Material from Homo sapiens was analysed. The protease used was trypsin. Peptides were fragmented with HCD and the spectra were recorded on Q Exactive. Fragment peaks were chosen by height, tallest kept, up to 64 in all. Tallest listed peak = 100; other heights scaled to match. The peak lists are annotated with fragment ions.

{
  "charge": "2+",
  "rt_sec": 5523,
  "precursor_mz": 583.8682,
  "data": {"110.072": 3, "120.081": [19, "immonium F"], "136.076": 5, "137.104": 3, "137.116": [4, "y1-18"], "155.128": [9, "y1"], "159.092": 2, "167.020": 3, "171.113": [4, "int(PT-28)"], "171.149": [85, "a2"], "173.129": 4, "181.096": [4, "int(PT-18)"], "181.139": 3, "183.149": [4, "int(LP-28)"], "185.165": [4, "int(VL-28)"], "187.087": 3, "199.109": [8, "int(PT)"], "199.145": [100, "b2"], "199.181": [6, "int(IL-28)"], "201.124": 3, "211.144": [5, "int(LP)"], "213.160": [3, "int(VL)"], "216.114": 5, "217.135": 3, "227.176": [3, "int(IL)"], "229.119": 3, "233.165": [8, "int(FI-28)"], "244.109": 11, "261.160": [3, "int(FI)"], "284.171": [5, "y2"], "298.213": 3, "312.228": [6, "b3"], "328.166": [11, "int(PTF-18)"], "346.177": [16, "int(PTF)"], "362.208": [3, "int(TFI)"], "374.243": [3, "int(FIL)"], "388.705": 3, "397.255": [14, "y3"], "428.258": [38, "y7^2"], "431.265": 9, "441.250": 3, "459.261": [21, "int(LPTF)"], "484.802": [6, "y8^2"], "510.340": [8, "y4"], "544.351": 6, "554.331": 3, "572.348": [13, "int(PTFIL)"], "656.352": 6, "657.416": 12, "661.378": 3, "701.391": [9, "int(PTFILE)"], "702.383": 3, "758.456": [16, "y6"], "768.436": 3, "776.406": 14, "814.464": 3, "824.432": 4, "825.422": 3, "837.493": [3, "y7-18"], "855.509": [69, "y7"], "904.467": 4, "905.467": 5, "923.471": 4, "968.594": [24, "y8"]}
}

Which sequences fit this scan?
VVLPTFILEK(+8.01) [near certain, 99%]

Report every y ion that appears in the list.
y1, y2, y3, y4, y6, y7 and y8.

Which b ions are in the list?
b2 and b3.